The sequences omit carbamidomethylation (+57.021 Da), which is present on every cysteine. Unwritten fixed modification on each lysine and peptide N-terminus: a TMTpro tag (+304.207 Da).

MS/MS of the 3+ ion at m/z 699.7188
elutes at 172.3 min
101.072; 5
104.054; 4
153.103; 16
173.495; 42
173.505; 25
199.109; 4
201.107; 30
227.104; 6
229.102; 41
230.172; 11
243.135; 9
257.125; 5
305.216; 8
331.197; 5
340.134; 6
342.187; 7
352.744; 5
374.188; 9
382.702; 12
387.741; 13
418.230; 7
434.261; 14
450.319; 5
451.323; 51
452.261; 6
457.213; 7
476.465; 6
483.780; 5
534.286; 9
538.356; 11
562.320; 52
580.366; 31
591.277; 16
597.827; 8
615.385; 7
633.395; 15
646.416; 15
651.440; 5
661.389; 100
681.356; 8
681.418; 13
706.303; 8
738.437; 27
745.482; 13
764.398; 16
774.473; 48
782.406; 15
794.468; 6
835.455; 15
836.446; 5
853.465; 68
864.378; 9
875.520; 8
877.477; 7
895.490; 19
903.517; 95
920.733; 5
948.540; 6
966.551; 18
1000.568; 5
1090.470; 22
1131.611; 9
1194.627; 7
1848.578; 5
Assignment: EQVLEPMLN(deam)GTEK
ID confidence: very strong, 99%
PTMs: deamidation on N9 | Elemental formula: C79[13C]14H155N17[15N]4O30S | Calculated monoisotopic mass: 2096.1321 Da | Precursor mass error: +1.2 ppm | Backbone bonds with an ion: 12 of 12 | Stretches of unproven order: none
Peak assignments:
- 101.072: immonium Q
- 104.054: immonium M
- 199.109: internal EP-CO
- 201.107: internal PM-CO
- 227.104: internal EP
- 229.102: internal PM
- 243.135: internal LE
- 305.216: cleaved tag
- 342.187: internal PML
- 418.230: y5-H2O^2
- 434.261: b1
- 451.323: y1
- 457.213: internal PMLN(deam)
- 483.780: y6^2
- 562.320: b2
- 580.366: y2
- 597.827: y8^2
- 633.395: a3
- 661.389: b3
- 681.418: y3
- 738.437: y4
- 774.473: b4
- 835.455: y5-H2O
- 836.446: y5-NH3
- 853.465: y5
- 875.520: a5
- 903.517: b5
- 948.540: y6-H2O
- 966.551: y6
- 1000.568: b6
- 1131.611: b7

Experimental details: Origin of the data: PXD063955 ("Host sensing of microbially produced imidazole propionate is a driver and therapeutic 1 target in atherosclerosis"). The sample was obtained from Mus musculus. For digestion, trypsin was used. Data were collected with HCD fragmentation on Orbitrap Fusion.